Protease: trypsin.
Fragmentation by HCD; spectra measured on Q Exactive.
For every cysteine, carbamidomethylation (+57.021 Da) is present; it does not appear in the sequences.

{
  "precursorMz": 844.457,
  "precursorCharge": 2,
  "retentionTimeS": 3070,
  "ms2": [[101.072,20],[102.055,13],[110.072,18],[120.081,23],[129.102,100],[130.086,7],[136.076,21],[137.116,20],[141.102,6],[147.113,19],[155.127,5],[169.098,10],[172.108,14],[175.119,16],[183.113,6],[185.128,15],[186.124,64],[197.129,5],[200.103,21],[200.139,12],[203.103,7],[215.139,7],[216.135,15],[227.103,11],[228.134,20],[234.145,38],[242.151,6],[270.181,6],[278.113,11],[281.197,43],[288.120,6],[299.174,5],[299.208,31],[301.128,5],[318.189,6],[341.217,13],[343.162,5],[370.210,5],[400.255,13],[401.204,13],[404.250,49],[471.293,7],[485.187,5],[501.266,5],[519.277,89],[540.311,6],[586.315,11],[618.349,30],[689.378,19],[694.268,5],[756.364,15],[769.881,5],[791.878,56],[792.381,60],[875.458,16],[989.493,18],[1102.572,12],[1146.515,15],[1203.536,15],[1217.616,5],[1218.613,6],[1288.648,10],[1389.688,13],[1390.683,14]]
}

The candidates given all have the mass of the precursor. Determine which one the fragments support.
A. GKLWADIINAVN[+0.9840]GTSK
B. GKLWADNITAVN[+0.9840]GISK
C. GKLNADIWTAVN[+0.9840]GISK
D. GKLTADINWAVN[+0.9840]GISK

The answer is D, GKLTADINWAVN[+0.9840]GISK.

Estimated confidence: 0.99
Peak identities: 129.10 -> y1-H2O, 130.09 -> y1-NH3, 147.11 -> y1, 169.10 -> b2-NH3, 186.12 -> b2, 197.13 -> internal-LT-H2O, 200.14 -> internal-IN-CO, 215.14 -> internal-LT, 216.14 -> y2-H2O, 228.13 -> internal-IN, 234.15 -> y2, 281.20 -> b3-H2O, 288.12 -> internal-TAD, 299.21 -> b3, 301.13 -> internal-NW, 343.16 -> internal-DIN, 400.26 -> b4, 401.20 -> internal-LTAD, 404.25 -> y4, 471.29 -> b5, 501.27 -> y5-H2O, 519.28 -> y5, 586.32 -> b6, 618.35 -> y6, 689.38 -> y7, 875.46 -> y8, 989.49 -> y9, 1102.57 -> y10, 1217.62 -> y11, 1218.61 -> y11 13C, 1288.65 -> y12, 1389.69 -> y13, 1390.68 -> y13 13C